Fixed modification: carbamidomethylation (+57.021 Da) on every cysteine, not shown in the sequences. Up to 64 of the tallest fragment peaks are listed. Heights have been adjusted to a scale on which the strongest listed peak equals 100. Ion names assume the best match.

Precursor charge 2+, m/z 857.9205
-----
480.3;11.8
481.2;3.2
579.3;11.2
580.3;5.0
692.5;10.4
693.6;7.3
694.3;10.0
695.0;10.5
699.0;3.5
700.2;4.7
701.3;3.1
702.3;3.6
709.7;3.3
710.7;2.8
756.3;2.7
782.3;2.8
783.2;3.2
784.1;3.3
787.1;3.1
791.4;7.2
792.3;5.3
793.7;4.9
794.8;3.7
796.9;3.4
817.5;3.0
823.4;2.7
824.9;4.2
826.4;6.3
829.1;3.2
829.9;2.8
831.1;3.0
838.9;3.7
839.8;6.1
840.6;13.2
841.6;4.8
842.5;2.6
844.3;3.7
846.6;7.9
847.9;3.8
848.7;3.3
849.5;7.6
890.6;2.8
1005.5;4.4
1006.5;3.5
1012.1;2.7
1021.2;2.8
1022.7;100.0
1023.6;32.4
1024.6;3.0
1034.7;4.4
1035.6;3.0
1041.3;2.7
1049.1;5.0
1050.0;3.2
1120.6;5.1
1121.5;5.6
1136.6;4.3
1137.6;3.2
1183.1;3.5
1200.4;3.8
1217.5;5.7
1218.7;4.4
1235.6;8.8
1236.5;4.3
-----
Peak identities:
  480.3 y_4
  579.3 y_5 +V
  692.5 y_6 +I
  791.4 y_7 +V
  890.6 y_8 +V
  1120.6 y_10 +DD
  481.2 b_4
  1136.6 b_10
  1235.6 b_11 +V
  580.3 y_5 isotope
  1137.6 b_10 isotope
  1236.5 b_11 isotope
Assignment: TTDYNDDVVIVAAYR, 99%
Monoisotopic mass: 1713.8210 Da | Intensity explained: 18% | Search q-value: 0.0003 | Species: Ceratopteris richardii | Stretches of unproven order: T1-Y4, A12-R15

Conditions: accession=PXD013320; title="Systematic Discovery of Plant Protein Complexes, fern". Sample: Ceratopteris richardii. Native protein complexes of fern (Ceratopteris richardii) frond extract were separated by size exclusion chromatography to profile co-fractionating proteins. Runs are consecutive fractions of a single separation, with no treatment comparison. Conditions of this sample: run type: fraction series; material: frond extract; extract: native extract, size exclusion chromatography. Enzyme used for proteolysis: trypsin. The instrument in this experiment was Orbitrap Fusion. Fragment masses are of low resolution, good to about 0.5 m/z.